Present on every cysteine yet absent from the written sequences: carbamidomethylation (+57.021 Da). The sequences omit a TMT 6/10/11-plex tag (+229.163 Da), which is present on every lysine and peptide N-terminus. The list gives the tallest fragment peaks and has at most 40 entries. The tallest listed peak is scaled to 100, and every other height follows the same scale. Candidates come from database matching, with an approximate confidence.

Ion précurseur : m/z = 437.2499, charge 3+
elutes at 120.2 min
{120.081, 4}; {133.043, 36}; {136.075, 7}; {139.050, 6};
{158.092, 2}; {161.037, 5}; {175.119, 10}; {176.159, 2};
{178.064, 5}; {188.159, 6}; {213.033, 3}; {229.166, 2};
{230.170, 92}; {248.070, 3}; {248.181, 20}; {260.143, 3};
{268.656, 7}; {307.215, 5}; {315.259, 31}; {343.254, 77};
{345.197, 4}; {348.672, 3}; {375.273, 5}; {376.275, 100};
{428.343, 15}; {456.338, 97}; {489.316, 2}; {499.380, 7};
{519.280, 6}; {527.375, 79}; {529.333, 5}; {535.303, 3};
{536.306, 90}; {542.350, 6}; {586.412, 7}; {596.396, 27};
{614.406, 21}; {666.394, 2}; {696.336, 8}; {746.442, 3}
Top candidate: LLASCCK - firm
PTMs: only the fixed ones
Chemical formula: C50[13C]8H102N12[15N]2O15S2
Monoisotopic mass: 1308.7300 Da
Precursor mass error: -1.6 ppm
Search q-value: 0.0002
Source protein: Syntaxin-binding protein 3 (STXBP3, O00186)
Residues: 44-50
Neutral mass: 1308.728 Da
Annotation:
| m/z | ion |
|---|---|
| 133.043 | Imm-C(cam) |
| 230.170 | cleaved tag |
| 248.070 | SC internal |
| 260.143 | y2-NH3²⁺ |
| 268.656 | y2²⁺ |
| 315.259 | a1 |
| 343.254 | b1 |
| 348.672 | y3²⁺ |
| 376.275 | y1 |
| 428.343 | a2 |
| 456.338 | b2 |
| 499.380 | a3 |
| 519.280 | y2-NH3 |
| 527.375 | b3 |
| 536.306 | y2 |
| 586.412 | a4 |
| 596.396 | b4-H2O |
| 614.406 | b4 |
| 696.336 | y3 |

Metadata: Organism(s): Homo sapiens. The sample: material: lung tissue; clinical group: never-smoker lung adenocarcinoma without EGFR or ALK alteration; extract: tryptic peptides, high-pH reversed-phase fraction, global proteome; fraction: 24. The proteins underwent trypsin digestion. For these measurements the instrument was Q Exactive and fragmentation was done by HCD.